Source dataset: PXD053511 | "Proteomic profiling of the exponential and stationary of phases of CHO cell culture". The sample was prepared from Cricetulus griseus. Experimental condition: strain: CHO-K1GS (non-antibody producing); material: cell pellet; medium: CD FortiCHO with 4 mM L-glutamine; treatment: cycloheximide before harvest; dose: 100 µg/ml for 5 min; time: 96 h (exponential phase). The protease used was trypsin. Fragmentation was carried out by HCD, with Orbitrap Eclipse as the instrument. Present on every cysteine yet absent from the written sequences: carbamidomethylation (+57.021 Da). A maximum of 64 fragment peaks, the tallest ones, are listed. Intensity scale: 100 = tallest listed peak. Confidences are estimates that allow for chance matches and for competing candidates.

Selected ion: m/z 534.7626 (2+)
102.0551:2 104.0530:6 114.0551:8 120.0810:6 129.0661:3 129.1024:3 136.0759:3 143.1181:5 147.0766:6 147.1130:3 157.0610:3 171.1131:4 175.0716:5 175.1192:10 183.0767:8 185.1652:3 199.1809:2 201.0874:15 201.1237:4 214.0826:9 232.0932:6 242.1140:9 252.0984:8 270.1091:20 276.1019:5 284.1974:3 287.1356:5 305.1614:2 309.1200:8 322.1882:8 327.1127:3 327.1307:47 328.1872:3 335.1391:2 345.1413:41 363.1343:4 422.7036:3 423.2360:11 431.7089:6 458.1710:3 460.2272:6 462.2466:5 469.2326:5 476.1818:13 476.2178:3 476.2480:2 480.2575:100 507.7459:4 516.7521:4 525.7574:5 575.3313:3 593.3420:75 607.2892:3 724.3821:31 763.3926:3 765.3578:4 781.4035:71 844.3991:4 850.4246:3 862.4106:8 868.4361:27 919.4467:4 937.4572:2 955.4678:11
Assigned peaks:
- 175.1192: y1 +R
- 322.1882: y2 +F
- 423.2360: y3 +T
- 480.2575: y4 +G
- 593.3420: y5 +L
- 724.3821: y6 +M
- 781.4035: y7 +G
- 868.4361: y8 +S
- 955.4678: y9 +S
- 114.0551: b1 +(+42.01)-A
- 201.0874: b2 +S
- 345.1413: b4 +SG
- 476.1818: b5 +M
- 305.1614: y2-17
- 462.2466: y4-18
- 575.3313: y5-18
- 763.3926: y7-18
- 850.4246: y8-18
- 937.4572: y9-18
- 469.2326: y9-18^2
- 183.0767: b2-18
- 270.1091: b3-18
- 327.1307: b4-18
- 458.1710: b5-18
- 525.7574: prec-18^2
- 143.1181: internal LG-28
- 147.0766: internal SS-28
- 157.0610: internal SS-18
- 171.1131: internal LG
- 175.0716: internal SS
- 214.0826: internal SSG-18
- 232.0932: internal SSG
- 276.1019: internal SGM
- 363.1343: internal SSGM
- 104.0530: immonium M
- 120.0810: immonium F
Candidates, best first:
  (+42.01)-ASSGMLGTFR - 0.99
Modified residues: acetylation on the N-terminus; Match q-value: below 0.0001; Neutral mass: 1067.511 Da; Order not fixed by the main ion series: none